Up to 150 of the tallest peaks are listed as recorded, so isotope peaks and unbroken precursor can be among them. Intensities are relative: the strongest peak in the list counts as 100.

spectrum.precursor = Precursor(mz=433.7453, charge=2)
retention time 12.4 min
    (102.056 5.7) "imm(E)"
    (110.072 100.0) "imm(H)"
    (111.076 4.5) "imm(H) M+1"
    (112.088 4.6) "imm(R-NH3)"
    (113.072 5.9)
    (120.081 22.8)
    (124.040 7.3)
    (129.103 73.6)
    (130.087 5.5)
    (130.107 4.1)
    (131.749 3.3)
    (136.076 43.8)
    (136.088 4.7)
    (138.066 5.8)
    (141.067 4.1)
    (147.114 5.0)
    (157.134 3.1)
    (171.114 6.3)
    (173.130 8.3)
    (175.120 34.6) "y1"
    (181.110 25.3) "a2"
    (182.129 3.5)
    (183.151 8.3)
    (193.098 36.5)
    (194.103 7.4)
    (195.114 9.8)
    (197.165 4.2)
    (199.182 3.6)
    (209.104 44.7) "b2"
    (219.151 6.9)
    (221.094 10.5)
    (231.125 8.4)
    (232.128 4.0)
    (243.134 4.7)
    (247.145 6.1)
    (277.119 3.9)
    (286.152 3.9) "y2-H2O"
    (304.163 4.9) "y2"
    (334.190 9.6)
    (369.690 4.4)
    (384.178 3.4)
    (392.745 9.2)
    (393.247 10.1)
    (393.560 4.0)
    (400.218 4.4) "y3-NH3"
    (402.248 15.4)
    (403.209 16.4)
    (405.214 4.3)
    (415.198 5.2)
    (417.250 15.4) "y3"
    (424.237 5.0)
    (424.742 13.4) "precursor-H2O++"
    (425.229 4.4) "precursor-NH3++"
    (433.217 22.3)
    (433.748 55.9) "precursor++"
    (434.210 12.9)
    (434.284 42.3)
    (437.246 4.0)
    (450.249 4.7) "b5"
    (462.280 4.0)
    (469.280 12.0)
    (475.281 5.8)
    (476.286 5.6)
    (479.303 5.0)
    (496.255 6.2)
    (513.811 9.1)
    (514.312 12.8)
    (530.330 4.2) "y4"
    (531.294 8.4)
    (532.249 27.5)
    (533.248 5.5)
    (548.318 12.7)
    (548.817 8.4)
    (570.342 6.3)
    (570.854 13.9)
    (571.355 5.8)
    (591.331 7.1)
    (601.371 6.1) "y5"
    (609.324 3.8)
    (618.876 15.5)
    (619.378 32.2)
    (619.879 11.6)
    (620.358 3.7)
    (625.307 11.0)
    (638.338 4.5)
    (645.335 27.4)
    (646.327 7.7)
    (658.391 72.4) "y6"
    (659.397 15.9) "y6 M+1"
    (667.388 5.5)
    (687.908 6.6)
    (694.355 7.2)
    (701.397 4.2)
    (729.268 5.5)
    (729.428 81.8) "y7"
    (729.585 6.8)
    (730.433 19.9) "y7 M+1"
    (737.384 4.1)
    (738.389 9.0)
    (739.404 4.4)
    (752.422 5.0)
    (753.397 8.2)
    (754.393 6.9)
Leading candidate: HAGAIIER 0.90
Mods: none | Calculated monoisotopic mass: 865.4770 Da | Bonds covered: 7 of 7 | Precursor neutral mass: 865.476 Da | Order not fixed by the main ion series: none

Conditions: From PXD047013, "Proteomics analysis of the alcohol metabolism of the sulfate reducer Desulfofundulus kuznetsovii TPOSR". Biological source: Desulfofundulus sp. TPOSR. Sample conditions: strain: TPOSR (DSM 110707); genome: GCF_011393055.1; material: cells; treatment: lactate (20 mM) as electron donor; time: mid-exponential phase. The proteins underwent trypsin digestion. Setup: Orbitrap Exploris 480, HCD.